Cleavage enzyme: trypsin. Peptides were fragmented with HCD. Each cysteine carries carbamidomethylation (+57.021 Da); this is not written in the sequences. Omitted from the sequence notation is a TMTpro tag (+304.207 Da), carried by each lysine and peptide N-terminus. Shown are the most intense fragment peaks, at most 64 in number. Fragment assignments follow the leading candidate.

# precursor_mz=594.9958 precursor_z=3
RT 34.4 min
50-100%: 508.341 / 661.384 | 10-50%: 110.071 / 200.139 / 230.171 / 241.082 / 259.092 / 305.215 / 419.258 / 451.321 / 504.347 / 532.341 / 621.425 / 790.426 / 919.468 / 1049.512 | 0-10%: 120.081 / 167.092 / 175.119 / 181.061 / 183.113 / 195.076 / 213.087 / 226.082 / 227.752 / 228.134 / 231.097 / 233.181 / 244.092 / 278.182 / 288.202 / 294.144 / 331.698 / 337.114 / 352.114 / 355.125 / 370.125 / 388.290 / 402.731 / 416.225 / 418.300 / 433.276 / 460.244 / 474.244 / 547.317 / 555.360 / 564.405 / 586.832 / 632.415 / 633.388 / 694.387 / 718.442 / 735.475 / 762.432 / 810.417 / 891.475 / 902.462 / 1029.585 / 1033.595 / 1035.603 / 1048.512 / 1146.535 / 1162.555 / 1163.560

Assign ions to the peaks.
451.321 y1, 508.341 y2, 621.425 y3, 735.475 y4, 419.258 b1, 532.341 b2, 661.384 b3, 790.426 b4, 919.468 b5, 1048.512 b6, 1162.555 b7, 718.442 y4-NH3, 504.347 a2, 633.388 a3, 762.432 a4, 891.475 a5, 200.139 NL-CO internal, 226.082 EN-H2O internal, 228.134 NL internal, 231.097 EE-CO internal, 241.082 EE-H2O internal, 244.092 EN internal, 259.092 EE internal, 305.215 intact tag

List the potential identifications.
NLEEEENLGK
Confidence: 99%

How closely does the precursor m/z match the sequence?
The error is 0.0 ppm relative to the theoretical m/z of 594.9958.

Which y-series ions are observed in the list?
y1, y2, y3 and y4.